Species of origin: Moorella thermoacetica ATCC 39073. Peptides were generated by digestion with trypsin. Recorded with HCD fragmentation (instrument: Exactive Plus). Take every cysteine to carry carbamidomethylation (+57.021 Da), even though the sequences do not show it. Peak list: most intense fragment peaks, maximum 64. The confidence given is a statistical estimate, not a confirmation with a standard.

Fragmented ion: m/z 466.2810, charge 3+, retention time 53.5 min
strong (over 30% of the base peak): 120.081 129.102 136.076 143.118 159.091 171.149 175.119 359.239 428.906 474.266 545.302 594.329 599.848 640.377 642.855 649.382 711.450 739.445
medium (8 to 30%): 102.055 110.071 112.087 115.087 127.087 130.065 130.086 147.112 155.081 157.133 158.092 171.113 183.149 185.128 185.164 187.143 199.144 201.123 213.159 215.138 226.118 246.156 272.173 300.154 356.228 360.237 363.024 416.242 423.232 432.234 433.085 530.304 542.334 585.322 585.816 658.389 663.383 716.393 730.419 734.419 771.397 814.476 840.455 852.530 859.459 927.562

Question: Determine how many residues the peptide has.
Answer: 13 residues.

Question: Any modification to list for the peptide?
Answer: Nope.

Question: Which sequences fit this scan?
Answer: {"VVDRIGVLADIAR": 0.99}

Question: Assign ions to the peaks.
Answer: 112.087 [Imm-R-NH3], 143.118 [IG-CO internal], 157.133 [LA-CO internal], 158.092 [y1-NH3], 171.113 [IG internal], 171.149 [a2], 175.119 [y1], 185.128 [LA internal], 185.164 [VL-CO internal], 199.144 [b2], 213.159 [VL internal], 246.156 [y2], 300.154 [LAD internal], 359.239 [y3], 474.266 [y4], 542.334 [y10++], 545.302 [y5], 599.848 [y11++], 640.377 [b6], 649.382 [y12++], 658.389 [y6], 711.450 [a7], 739.445 [b7], 814.476 [y8], 852.530 [b8], 927.562 [y9]
Probably mixed in: GPATIVEAIADGRK [z=3] - 147.112 [y1], 155.081 [b2], 226.118 [b3], 360.237 [y3], 730.419 [y7], 859.459 [y8]